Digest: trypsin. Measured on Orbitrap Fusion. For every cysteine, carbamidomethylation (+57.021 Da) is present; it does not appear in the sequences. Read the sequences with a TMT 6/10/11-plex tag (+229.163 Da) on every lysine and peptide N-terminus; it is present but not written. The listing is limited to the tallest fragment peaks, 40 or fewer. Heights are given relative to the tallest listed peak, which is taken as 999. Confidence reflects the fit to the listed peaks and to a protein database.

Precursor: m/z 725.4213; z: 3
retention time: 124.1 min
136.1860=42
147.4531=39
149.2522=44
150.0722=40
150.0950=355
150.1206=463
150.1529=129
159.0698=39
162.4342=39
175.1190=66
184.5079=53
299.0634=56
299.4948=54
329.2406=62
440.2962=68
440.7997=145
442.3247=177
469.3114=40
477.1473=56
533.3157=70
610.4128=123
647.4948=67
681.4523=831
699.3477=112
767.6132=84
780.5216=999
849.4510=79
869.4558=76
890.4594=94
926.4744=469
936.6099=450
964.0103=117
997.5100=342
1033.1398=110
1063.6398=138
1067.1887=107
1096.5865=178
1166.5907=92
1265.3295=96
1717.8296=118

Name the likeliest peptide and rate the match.
VIPAAVVGAAVAGGLTEFFR
Est. probability: 0.99

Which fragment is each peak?
175.1190 [y1]; 699.3477 [y5]; 869.4558 [y7]; 926.4744 [y8]; 997.5100 [y9]; 1096.5865 [y10]; 329.2406 [b1]; 442.3247 [b2]; 610.4128 [b4]; 681.4523 [b5]; 780.5216 [b6]; 936.6099 [b8]

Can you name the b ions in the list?
b1, b2, b4, b5, b6 and b8.